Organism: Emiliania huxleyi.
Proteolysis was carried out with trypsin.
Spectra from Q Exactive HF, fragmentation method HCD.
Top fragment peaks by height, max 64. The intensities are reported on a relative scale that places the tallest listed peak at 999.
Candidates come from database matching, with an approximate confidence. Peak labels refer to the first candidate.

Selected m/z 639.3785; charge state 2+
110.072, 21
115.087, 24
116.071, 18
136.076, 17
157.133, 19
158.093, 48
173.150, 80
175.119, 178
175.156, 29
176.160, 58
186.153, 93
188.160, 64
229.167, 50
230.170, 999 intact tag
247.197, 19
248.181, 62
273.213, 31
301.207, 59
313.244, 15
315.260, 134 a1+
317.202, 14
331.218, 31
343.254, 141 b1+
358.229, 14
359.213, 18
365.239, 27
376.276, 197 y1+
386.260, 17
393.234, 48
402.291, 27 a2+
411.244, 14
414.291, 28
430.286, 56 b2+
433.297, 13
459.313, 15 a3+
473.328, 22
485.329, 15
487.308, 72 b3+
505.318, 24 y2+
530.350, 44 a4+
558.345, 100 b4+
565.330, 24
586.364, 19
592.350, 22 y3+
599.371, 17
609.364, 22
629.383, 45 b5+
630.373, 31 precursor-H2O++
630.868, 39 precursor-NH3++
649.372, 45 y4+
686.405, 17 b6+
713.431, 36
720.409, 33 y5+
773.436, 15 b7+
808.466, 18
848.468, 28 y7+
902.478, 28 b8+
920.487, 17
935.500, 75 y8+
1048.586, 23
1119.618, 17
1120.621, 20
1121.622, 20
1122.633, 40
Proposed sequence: [+229.1629]-LSGAAGSEK[+229.1629] (confidence 0.99)
Elemental formula: C49[13C]8H98N12[15N]2O18 | Calculated monoisotopic mass: 1276.7393 Da | Precursor mass error: +2.5 ppm | Matched intensity: 61% | Cleavages seen: 8 of 8 | Observed mass: 1276.742 Da | Peptide ends: one end was not made by the enzyme | Residues whose order the peaks leave open: none